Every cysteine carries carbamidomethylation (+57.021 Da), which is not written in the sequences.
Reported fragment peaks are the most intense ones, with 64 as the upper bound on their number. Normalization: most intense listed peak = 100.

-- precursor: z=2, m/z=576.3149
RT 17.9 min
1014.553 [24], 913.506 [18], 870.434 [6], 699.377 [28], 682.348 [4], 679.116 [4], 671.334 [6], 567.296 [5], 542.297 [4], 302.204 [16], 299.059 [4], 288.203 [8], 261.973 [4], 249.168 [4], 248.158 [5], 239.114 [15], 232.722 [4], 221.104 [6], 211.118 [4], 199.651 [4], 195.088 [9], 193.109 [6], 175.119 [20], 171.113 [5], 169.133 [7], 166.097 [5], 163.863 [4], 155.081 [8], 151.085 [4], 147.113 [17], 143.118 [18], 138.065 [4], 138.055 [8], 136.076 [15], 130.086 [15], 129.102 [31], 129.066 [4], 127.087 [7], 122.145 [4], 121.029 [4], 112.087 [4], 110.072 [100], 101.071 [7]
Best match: HTTLPGQELR
Conf.: 0.99
Calculated mass: 1150.6095 Da
Precursor error: +5.0 ppm
Share of listed intensity explained: 53%
Cleavages seen: 5 of 9
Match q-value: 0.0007
Source protein: Ornithine cyclodeaminase (PTTT1_LOCUS48547, A0A8J9X9H9)
Neutral mass: 1150.615 Da
Order not fixed by the main ion series: T3-L4, P5-E8
Matched peaks: immonium Q 101.071, immonium H 110.072, immonium R-NH3 112.087, int(PG-CO) 127.087, int(PG) 155.081, y(1) 175.119, a(2) 211.118, b(2)-H2O 221.104, b(2) 239.114, y(2) 288.203, y(6)-NH3 682.348, y(6) 699.377, y(8) 913.506, y(9) 1014.553

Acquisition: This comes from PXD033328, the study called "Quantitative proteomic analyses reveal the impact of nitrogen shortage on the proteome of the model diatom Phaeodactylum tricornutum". The biological material was derived from Phaeodactylum tricornutum. Sample details: strain: Pt1 CCMP2561; material: cells; time: 7 days. Proteolysis: trypsin. Acquired on Q Exactive HF with HCD.